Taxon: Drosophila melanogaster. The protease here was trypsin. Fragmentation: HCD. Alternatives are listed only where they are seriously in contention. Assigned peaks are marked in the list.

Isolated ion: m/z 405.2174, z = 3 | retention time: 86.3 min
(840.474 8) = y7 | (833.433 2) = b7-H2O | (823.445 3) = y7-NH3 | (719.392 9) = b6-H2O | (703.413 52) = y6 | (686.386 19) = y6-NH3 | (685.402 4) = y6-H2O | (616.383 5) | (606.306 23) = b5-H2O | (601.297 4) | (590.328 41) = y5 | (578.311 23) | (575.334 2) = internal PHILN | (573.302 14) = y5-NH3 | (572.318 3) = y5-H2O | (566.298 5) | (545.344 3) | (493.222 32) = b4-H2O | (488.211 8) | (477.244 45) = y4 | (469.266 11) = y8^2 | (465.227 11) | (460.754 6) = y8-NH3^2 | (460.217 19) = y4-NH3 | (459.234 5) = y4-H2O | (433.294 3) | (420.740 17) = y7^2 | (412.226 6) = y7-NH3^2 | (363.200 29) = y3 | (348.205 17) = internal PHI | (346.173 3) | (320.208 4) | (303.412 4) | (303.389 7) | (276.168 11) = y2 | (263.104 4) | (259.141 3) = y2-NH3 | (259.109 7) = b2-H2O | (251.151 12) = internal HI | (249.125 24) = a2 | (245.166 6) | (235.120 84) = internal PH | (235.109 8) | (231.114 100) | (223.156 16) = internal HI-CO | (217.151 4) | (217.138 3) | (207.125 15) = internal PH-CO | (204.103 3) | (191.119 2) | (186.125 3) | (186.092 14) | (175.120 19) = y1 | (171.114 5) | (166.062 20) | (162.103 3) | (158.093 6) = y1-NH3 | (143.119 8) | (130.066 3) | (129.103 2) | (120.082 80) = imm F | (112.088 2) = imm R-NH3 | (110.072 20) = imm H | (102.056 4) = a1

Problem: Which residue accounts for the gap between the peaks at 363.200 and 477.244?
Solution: The peaks are 114.044 apart, matching asparagine (N) with residue mass 114.043.

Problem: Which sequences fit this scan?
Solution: EFPHILNSTR, secure

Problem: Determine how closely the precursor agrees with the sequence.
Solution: The m/z should be 405.2157 in theory, so the error is +4.3 ppm.

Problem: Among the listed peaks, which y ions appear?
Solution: y1, y2, y3, y4, y5, y6, y7 and y8.